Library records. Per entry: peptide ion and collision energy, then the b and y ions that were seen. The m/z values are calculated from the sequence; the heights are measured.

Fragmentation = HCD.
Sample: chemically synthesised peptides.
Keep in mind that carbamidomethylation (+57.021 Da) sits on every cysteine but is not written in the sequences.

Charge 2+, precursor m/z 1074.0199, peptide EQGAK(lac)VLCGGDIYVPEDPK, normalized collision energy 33
mz:1189.5735, y:80, label:y11
mz:1132.5521, y:22, label:y10
mz:1075.5306, y:14, label:y9
mz:1015.4877, y:10, label:b9
mz:960.5037, y:34, label:y8
mz:847.4196, y:58, label:y7
mz:798.4356, y:30, label:b7
mz:685.3515, y:69, label:b6
mz:684.3563, y:116, label:y6
mz:586.2831, y:220, label:b5
mz:585.2878, y:999, label:y5
mz:488.2351, y:15, label:y4
mz:386.1670, y:36, label:b4
mz:359.1925, y:73, label:y3
mz:315.1299, y:40, label:b3
mz:258.1085, y:38, label:b2
mz:244.1656, y:583, label:y2
mz:147.1128, y:35, label:y1

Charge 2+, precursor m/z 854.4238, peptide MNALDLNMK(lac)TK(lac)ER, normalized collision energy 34
mz:1576.7999, y:30, label:y12
mz:1462.7570, y:181, label:y11
mz:1391.7198, y:328, label:y10
mz:1278.6359, y:999, label:y9
mz:1163.6089, y:513, label:y8
mz:1103.5223, y:17, label:b9
mz:1050.5248, y:693, label:y7
mz:936.4819, y:421, label:y6
mz:805.4414, y:363, label:y5
mz:788.9036, y:19, label:y12(2+)
mz:772.3658, y:20, label:b7
mz:658.3229, y:24, label:b6
mz:605.3253, y:320, label:y4
mz:545.2388, y:78, label:b5
mz:504.2776, y:118, label:y3
mz:430.2119, y:30, label:b4
mz:317.1278, y:748, label:b3
mz:304.1616, y:77, label:y2
mz:246.0907, y:690, label:b2
mz:175.1190, y:231, label:y1

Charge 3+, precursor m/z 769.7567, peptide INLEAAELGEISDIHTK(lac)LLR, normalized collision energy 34
mz:1695.9276, y:30, label:y14
mz:1566.8850, y:69, label:y13
mz:1453.8009, y:300, label:y12
mz:1396.7794, y:79, label:y11
mz:1355.6689, y:48, label:b13
mz:1267.7368, y:255, label:y10
mz:1154.6528, y:585, label:y9
mz:1067.6207, y:123, label:y8
mz:984.0258, y:31, label:y17(2+)
mz:952.5938, y:215, label:y7
mz:919.5045, y:72, label:y16(2+)
mz:883.9860, y:41, label:y15(2+)
mz:848.4674, y:43, label:y14(2+)
mz:839.5098, y:289, label:y6
mz:783.9461, y:104, label:y13(2+)
mz:727.4041, y:216, label:y12(2+)
mz:702.4509, y:199, label:y5
mz:698.8934, y:36, label:y11(2+)
mz:634.3721, y:101, label:y10(2+)
mz:601.4032, y:80, label:y4
mz:577.8300, y:72, label:y9(2+)
mz:541.2980, y:30, label:b5
mz:476.8005, y:41, label:y7(2+)
mz:470.2609, y:44, label:b4
mz:420.2585, y:46, label:y6(2+)
mz:401.2871, y:97, label:y3
mz:341.2183, y:138, label:b3
mz:288.2030, y:114, label:y2
mz:228.1343, y:999, label:b2
mz:175.1190, y:325, label:y1

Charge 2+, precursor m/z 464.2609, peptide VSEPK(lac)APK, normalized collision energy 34
mz:828.4462, y:619, label:y7
mz:741.4141, y:183, label:y6
mz:684.3563, y:14, label:b6
mz:612.3715, y:999, label:y5
mz:515.3188, y:72, label:y4
mz:316.1503, y:8, label:b3
mz:315.2027, y:278, label:y3
mz:306.6894, y:157, label:y5(2+)
mz:244.1656, y:251, label:y2
mz:187.1077, y:165, label:b2
mz:147.1128, y:73, label:y1

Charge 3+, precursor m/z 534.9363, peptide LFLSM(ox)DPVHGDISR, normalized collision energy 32
mz:1228.5667, y:4, label:b11
mz:1142.5259, y:14, label:y10
mz:995.4905, y:125, label:y9
mz:919.4594, y:19, label:b8
mz:880.4636, y:525, label:y8
mz:783.4108, y:130, label:y7
mz:745.3588, y:89, label:y13(2+)
mz:684.3423, y:350, label:y6
mz:671.8246, y:999, label:y12(2+)
mz:615.2826, y:719, label:y11(2+)
mz:571.7666, y:339, label:y10(2+)
mz:557.2735, y:27, label:b10(2+)
mz:547.2834, y:457, label:y5
mz:498.2489, y:130, label:y9(2+)
mz:490.2620, y:56, label:y4
mz:461.2758, y:134, label:b4
mz:440.7354, y:493, label:y8(2+)
mz:392.2090, y:54, label:y7(2+)
mz:375.2350, y:324, label:y3
mz:374.2438, y:35, label:b3
mz:342.6748, y:288, label:y6(2+)
mz:262.1510, y:434, label:y2
mz:261.1598, y:664, label:b2
mz:175.1190, y:653, label:y1

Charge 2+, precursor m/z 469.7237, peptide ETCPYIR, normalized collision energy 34
mz:809.3975, y:20, label:y6
mz:708.3497, y:233, label:y5
mz:548.3191, y:999, label:y4
mz:451.2664, y:144, label:y3
mz:391.1282, y:5, label:b3
mz:354.6785, y:30, label:y5(2+)
mz:288.2030, y:91, label:y2
mz:274.6632, y:109, label:y4(2+)
mz:231.0975, y:24, label:b2
mz:175.1190, y:375, label:y1

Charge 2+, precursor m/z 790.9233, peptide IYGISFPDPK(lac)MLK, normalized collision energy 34
mz:1467.7552, y:15, label:y12
mz:1304.6919, y:165, label:y11
mz:1247.6704, y:21, label:y10
mz:1134.5863, y:322, label:y9
mz:1047.5543, y:127, label:y8
mz:990.4931, y:6, label:b9
mz:900.4859, y:501, label:y7
mz:803.4332, y:41, label:y6
mz:688.4062, y:999, label:y5
mz:681.3607, y:9, label:b6
mz:591.3535, y:23, label:y4
mz:524.2808, y:9, label:y8(2+)
mz:450.7466, y:37, label:y7(2+)
mz:447.2602, y:13, label:b4
mz:391.2374, y:79, label:y3
mz:334.1761, y:556, label:b3
mz:277.1547, y:286, label:b2
mz:260.1969, y:30, label:y2
mz:147.1128, y:43, label:y1

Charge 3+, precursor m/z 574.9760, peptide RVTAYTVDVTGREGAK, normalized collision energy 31
mz:1132.5957, y:45, label:y11
mz:1106.5841, y:7, label:b10
mz:1031.5480, y:143, label:y10
mz:1005.5364, y:107, label:b9
mz:932.4796, y:653, label:y9
mz:906.4680, y:780, label:b8
mz:817.4526, y:305, label:y8
mz:791.4410, y:132, label:b7
mz:788.9075, y:254, label:b15(2+)
mz:783.9097, y:45, label:y15(2+)
mz:753.3890, y:86, label:b14(2+)
mz:734.3755, y:16, label:y14(2+)
mz:724.8782, y:10, label:b13(2+)
mz:718.3842, y:999, label:y7
mz:692.3726, y:786, label:b6
mz:648.3331, y:107, label:y12(2+)
mz:617.3365, y:368, label:y6
mz:591.3250, y:497, label:b5
mz:566.8015, y:129, label:y11(2+)
mz:516.2776, y:177, label:y10(2+)
mz:503.2718, y:22, label:b9(2+)
mz:466.7434, y:329, label:y9(2+)
mz:453.7376, y:55, label:b8(2+)
mz:428.2616, y:269, label:b4
mz:409.2299, y:460, label:y8(2+)
mz:404.2140, y:18, label:y4
mz:396.2242, y:36, label:b7(2+)
mz:359.6957, y:112, label:y7(2+)
mz:346.6899, y:257, label:b6(2+)
mz:309.1719, y:59, label:y6(2+)
mz:275.1714, y:115, label:y3
mz:218.1499, y:31, label:y2
mz:214.6344, y:10, label:b4(2+)
mz:147.1128, y:336, label:y1
mz:138.0893, y:5, label:y3(2+)

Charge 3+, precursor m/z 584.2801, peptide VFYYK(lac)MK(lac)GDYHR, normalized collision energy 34
mz:1178.5623, y:420, label:y8
mz:978.4462, y:999, label:y7
mz:847.4057, y:757, label:y6
mz:671.3164, y:151, label:y9(2+)
mz:647.2896, y:813, label:y5
mz:590.2681, y:149, label:y4
mz:589.7848, y:331, label:y8(2+)
mz:489.7267, y:105, label:y7(2+)
mz:475.2412, y:330, label:y3
mz:312.1779, y:124, label:y2
mz:247.1441, y:288, label:b2
mz:175.1190, y:408, label:y1

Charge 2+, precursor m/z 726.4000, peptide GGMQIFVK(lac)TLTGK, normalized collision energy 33
mz:1078.6506, y:243, label:y9
mz:965.5666, y:738, label:y8
mz:818.4982, y:484, label:y7
mz:719.4298, y:999, label:y6
mz:519.3137, y:708, label:y5
mz:418.2660, y:216, label:y4
mz:305.1819, y:248, label:y3
mz:204.1343, y:86, label:y2
mz:147.1128, y:267, label:y1

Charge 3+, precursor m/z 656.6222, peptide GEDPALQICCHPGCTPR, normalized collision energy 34
mz:1498.6711, y:25, label:y12
mz:1385.5872, y:95, label:y11
mz:1257.5286, y:192, label:y10
mz:1144.4445, y:354, label:y9
mz:984.4138, y:150, label:y8
mz:891.3976, y:33, label:y15(2+)
mz:833.8842, y:314, label:y14(2+)
mz:824.3832, y:235, label:y7
mz:785.3578, y:285, label:y13(2+)
mz:749.8392, y:445, label:y12(2+)
mz:693.2972, y:204, label:y11(2+)
mz:687.3243, y:999, label:y6
mz:629.2679, y:384, label:y10(2+)
mz:590.2715, y:118, label:y5
mz:583.2722, y:80, label:b6
mz:572.7259, y:264, label:y9(2+)
mz:533.2501, y:45, label:y4
mz:492.7105, y:37, label:y8(2+)
mz:470.1881, y:39, label:b5
mz:412.6952, y:33, label:y7(2+)
mz:399.1510, y:34, label:b4
mz:373.2194, y:50, label:y3
mz:344.1658, y:89, label:y6(2+)
mz:302.0983, y:167, label:b3
mz:272.1717, y:108, label:y2
mz:187.0713, y:328, label:b2
mz:175.1190, y:185, label:y1

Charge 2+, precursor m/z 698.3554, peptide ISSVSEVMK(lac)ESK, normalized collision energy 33
mz:1282.6195, y:350, label:y11
mz:1195.5875, y:333, label:y10
mz:1108.5554, y:151, label:y9
mz:1009.4871, y:999, label:y8
mz:922.4550, y:229, label:y7
mz:833.4073, y:14, label:b8
mz:793.4124, y:313, label:y6
mz:694.3440, y:384, label:y5
mz:603.2985, y:9, label:b6
mz:563.3035, y:267, label:y4
mz:505.2472, y:6, label:y8(2+)
mz:474.2558, y:20, label:b5
mz:397.2098, y:11, label:y6(2+)
mz:387.2238, y:12, label:b4
mz:363.1874, y:106, label:y3
mz:288.1554, y:58, label:b3
mz:234.1448, y:107, label:y2
mz:201.1234, y:192, label:b2
mz:147.1128, y:89, label:y1